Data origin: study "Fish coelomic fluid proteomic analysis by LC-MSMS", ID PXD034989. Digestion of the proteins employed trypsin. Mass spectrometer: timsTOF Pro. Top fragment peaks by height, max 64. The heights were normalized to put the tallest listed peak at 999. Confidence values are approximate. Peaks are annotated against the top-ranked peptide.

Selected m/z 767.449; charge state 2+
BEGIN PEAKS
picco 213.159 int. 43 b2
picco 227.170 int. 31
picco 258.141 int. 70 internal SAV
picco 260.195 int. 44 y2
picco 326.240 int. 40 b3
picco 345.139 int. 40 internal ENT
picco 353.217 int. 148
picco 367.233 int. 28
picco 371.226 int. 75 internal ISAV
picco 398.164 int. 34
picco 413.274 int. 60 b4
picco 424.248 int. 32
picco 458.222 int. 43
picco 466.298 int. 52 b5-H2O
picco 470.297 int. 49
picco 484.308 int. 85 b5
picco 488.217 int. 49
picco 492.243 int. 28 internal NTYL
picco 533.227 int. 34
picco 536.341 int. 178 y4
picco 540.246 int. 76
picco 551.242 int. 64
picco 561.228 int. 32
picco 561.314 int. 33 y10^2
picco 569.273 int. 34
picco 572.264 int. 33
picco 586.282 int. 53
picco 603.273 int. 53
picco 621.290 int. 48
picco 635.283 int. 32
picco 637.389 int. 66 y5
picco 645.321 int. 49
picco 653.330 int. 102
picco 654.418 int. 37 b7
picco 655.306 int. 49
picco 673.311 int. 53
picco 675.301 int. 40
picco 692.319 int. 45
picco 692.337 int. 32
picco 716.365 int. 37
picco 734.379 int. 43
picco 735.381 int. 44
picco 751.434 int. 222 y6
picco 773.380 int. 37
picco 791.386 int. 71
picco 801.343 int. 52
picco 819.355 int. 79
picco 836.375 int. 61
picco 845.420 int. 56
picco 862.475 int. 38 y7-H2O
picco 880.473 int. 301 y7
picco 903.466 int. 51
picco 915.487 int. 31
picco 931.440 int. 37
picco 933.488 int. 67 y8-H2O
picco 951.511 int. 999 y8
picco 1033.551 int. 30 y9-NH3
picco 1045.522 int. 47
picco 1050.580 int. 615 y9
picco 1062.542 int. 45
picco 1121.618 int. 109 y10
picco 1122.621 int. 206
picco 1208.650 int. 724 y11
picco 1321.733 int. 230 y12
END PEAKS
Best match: VLISAVAENTYLLK [50%]; else VIISAVAENTYLLK [50%]
I/L variants: identical fragment masses.
Measured neutral mass: 1532.883 Da